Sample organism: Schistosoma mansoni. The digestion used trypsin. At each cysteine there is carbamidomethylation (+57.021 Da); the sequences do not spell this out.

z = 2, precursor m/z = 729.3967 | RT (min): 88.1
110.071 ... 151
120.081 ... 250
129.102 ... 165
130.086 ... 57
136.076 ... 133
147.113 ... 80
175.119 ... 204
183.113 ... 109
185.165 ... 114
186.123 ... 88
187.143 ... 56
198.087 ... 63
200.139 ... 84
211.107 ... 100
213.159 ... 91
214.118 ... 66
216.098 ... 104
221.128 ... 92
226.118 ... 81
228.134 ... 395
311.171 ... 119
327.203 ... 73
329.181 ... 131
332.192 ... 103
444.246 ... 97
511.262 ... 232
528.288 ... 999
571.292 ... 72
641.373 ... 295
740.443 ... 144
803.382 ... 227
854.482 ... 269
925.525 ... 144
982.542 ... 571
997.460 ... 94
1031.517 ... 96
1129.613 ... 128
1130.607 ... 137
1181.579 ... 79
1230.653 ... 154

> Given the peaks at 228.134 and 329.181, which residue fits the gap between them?
Peak-to-peak difference 101.047; matches threonine (T), residue mass 101.048.

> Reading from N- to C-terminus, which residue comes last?
R = arginine.

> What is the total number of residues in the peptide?
13 residues.

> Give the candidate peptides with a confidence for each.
{"INTFGANVIPQQR": "99%"}

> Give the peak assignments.
175.119 -> y1; 528.288 -> y4; 641.373 -> y5; 740.443 -> y6; 854.482 -> y7; 925.525 -> y8; 982.542 -> y9; 1129.613 -> y10; 1230.653 -> y11; 228.134 -> b2; 329.181 -> b3; 511.262 -> y4-NH3; 211.107 -> b2-NH3; 311.171 -> b3-H2O; 200.139 -> a2; 185.165 -> int VI-CO; 186.123 -> int NV-CO; 198.087 -> int NT-H2O; 213.159 -> int VI; 214.118 -> int NV; 216.098 -> int NT; 226.118 -> int PQ; 327.203 -> int NVI; 120.081 -> Imm-F; 1130.607 -> y10 iso1

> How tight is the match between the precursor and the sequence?
Calc. m/z 729.3966, error +0.1 ppm.